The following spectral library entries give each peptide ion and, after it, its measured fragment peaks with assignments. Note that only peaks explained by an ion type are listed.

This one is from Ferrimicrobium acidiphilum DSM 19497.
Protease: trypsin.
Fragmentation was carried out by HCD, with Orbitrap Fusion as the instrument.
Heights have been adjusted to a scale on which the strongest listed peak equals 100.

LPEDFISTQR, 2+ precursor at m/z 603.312
183.150 9 a2+
211.145 8 b2+
455.221 9 b4+
491.259 28 y4+
546.771 100 y9++
594.809 16 p-NH3++
751.411 24 y6+
866.437 31 y7+
995.485 43 y8+
1092.539 14 y9+
P(correct): 0.99

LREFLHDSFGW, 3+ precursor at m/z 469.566
159.092 65 imm(W)
187.087 13 y1-H2O+
205.098 34 y1+
253.092 6 internal-HD
262.119 18 y2+
398.728 28 b6++
456.242 95 b7++
490.754 50 b8-H2O++
499.759 100 b8++
546.307 14 b4+
564.285 15 b9-H2O++
573.296 21 b9++
592.801 12 b10-H2O++
601.803 60 b10++
631.393 13 a5+
659.391 57 b5+
796.449 12 b6+
911.475 6 b7+
P(correct): 0.99

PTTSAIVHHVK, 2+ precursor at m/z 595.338
147.113 10 y1+
171.112 29 a2+
199.108 32 b2+
246.180 11 y2+
282.144 11 b3-H2O+
383.240 27 y3+
387.183 10 b4+
440.213 15 b5-H2O+
445.763 11 y8++
472.748 19 b9++
487.282 24 y9-H2O++
496.287 43 y9++
520.296 37 y4+
546.811 17 y10++
547.311 18 y10++ iso1
571.306 16 b6+
586.334 50 p-H2O++
619.368 51 y5+
732.450 52 y6+
803.485 32 y7+
807.435 21 b8+
890.518 45 y8+
944.499 21 b9+
991.568 100 y9+
1043.560 14 b10+
1092.619 48 y10+
P(correct): 0.99

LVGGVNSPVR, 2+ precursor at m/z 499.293
175.118 2 y1+
185.164 31 a2+
213.159 9 b2+
434.234 2 y9-NH3++
458.270 3 y4+
572.319 12 y5+
728.403 5 y7+
785.427 100 y8+
884.496 8 y9+
P(correct): 0.99

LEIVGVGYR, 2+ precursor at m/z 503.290
215.139 35 a2+
243.134 67 b2+
356.218 18 b3+
395.204 10 y3+
494.276 8 y4+
551.295 100 y5+
650.363 69 y6+
763.445 87 y7+
892.489 15 y8+
P(correct): 0.99